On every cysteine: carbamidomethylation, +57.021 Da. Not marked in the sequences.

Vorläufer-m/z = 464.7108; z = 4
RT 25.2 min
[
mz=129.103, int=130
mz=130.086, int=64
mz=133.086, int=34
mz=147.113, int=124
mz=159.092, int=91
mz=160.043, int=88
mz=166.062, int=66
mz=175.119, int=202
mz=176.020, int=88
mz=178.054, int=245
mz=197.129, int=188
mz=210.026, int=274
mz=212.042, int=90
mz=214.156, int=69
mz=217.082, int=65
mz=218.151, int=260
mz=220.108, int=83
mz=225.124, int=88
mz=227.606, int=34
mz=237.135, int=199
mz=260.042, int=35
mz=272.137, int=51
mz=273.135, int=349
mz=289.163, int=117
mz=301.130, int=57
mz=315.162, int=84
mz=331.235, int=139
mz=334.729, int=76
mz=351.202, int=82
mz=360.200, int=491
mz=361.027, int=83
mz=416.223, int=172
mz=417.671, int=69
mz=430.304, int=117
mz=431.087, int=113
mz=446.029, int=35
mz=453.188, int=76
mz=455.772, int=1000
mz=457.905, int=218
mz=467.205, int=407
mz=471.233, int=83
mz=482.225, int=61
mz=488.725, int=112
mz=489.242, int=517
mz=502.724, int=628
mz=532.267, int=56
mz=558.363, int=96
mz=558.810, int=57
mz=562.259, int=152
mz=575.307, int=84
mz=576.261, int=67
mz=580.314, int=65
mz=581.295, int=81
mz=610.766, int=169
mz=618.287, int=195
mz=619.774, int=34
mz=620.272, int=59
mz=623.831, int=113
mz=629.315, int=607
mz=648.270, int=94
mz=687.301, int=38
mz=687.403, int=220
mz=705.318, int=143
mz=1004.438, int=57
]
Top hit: VHNCHIGDAFSEEANR 99%
Mods: only the fixed ones
Molecular formula: C76H114N26O27S
Monoisotopic mass: 1854.8067 Da
Precursor error: +4.0 ppm
Backbone bonds with an ion: 10 of 15
Protein match: Lysyl oxidase homolog 3 (LOXL3, P58215)
Precursor neutral mass: 1854.814 Da
Peptide ends: one end was not made by the enzyme
Assigned peaks: 175.119 [y1+], 289.163 [y2+], 360.200 [y3+], 489.242 [y4+], 618.287 [y5+], 705.318 [y6+], 237.135 [b2+], 648.270 [b5+], 467.205 [b8++], 1004.438 [b9+], 502.724 [b9++], 576.261 [b10++], 619.774 [b11++], 272.137 [y2-NH3+], 471.233 [y4-H2O+], 301.130 [y5-NH3++], 687.301 [y6-H2O+], 610.766 [b11-H2O++], 620.272 [a5+]

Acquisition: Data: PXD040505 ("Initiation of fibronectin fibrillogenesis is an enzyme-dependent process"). The specimen is from Homo sapiens. Enzyme: trypsin. The spectra were recorded with HCD fragmentation.